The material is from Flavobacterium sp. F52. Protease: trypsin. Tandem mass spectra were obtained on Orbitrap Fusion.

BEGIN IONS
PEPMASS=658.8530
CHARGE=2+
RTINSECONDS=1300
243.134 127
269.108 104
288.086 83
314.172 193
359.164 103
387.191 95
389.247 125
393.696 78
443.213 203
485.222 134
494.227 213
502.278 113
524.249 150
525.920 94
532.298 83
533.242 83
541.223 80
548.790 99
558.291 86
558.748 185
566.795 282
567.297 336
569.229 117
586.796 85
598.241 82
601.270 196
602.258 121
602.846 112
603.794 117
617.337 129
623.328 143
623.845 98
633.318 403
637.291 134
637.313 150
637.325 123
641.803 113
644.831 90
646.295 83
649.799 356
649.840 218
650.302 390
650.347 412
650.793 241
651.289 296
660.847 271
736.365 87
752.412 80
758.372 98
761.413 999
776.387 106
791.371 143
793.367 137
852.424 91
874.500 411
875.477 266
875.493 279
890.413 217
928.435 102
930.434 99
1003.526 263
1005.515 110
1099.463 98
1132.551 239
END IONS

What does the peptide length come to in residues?
A total of 11 residues.

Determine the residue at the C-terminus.
Arginine, R.

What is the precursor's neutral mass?
Using (m/z − 1.00728) × 2, the mass is 1315.691 Da.

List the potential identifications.
AIEEIKEDITR
Confidence: near certain, 99%

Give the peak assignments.
314.172 b_3; 389.247 y_3; 443.213 b_4; 502.278 y_8++; 558.291 y_9-NH3++; 566.795 y_9++; 567.297 y_9++ isotope; 623.328 y_10++; 633.318 y_5; 649.840 parent-H2O++; 650.347 parent-NH3++; 761.413 y_6; 874.500 y_7; 1003.526 y_8

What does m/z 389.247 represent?
m/z 389.247 is y_3: the last 3 residues (ITR), charge 1+.

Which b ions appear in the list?
b3 and b4.